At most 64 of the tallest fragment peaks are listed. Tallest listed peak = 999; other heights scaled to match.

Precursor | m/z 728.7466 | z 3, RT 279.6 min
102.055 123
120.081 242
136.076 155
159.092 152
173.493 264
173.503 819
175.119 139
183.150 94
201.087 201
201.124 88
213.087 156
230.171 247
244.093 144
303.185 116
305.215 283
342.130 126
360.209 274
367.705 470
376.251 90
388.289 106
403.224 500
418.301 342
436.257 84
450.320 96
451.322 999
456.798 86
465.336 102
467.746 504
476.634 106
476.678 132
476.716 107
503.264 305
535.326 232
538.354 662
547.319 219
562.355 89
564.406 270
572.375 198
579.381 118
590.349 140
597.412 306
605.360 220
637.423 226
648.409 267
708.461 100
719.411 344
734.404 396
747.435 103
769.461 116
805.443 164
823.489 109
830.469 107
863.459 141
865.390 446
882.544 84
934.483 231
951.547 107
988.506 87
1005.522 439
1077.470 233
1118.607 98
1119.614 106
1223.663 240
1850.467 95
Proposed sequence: [TMTpro]-NQLSTLPDELGDLPLVR
How sure: strong, 90%
Runners-up: nothing close
Modifications: a TMTpro tag on the N-terminus
Molecular formula: C90[13C]7H163N23[15N]2O31
Calculated monoisotopic mass: 2183.2122 Da
Explained intensity: 14%
Cleavages seen: 7 of 16
Precursor neutral mass: 2183.218 Da
Order not shown by the fragments: N1-Q2, L3-S4, T5-L6, P7-E9, G11-D12, L13-V16
Annotation:
- 102.055: imm E
- 175.119: y1
- 305.215: whole tag
- 547.319: b2
- 597.412: y5
- 719.411: y13++
- 747.435: b4
- 769.461: y7
- 830.469: b5-H2O
- 882.544: y8
- 1223.663: y11
Probably mixed in: [TMTpro]-SAAAEAEAILQDAVSK[TMTpro] (3+), giving y1 451.322, y2 538.354, b4 605.360, y3 637.423, y4 708.461, b5 734.404, b6 805.443, y5 823.489, b7 934.483, y6 951.547, b8 1005.522, b9 1118.607

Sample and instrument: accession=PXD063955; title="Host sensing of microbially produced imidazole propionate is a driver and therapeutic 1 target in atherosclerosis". Sample from Mus musculus. Peptides were produced with trypsin as the protease. Fragmentation: HCD; instrument: Orbitrap Fusion.